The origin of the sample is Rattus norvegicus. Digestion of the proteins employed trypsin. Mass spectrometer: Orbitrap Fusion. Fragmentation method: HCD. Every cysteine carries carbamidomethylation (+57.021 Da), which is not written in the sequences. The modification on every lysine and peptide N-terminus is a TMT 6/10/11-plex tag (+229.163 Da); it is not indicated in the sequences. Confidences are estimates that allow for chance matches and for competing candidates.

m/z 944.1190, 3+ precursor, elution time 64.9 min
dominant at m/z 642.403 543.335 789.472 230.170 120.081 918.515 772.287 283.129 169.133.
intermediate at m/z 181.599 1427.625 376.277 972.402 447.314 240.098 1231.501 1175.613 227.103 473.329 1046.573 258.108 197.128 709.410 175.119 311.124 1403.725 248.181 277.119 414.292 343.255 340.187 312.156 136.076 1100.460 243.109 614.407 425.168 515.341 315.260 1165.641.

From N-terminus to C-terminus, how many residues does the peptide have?
It has 22 residues.

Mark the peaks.
120.081 (imm(F)) | 136.076 (imm(Y)) | 169.133 (internal-PV-CO) | 175.119 (y1) | 197.128 (internal-PV) | 230.170 (intact tag) | 240.098 (internal-EQ-H2O) | 258.108 (internal-EQ) | 277.119 (internal-FE) | 312.156 (internal-DPV) | 315.260 (a1) | 343.255 (b1) | 414.292 (b2) | 515.341 (a3) | 543.335 (b3) | 614.407 (a4) | 642.403 (b4) | 772.287 (y6) | 789.472 (b5) | 918.515 (b6) | 972.402 (y8) | 1046.573 (b7) | 1100.460 (y9) | 1175.613 (b8) | 1231.501 (y10) | 1403.725 (b10) | 1427.625 (y12)

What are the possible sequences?
- LAEVFEQEIDPVMQSLGYCCGR (very strong, 99%)

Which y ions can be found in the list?
y1, y6, y8, y9, y10 and y12.

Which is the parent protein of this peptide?
Histone lysine acetyltransferase CREBBP (Crebbp, Q6JHU9), residues 1182 to 1203 (shared; other genes: 1).

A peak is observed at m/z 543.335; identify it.
m/z 543.335 is labelled b3, which refers to the first 3 residues (LAE), charge 1+.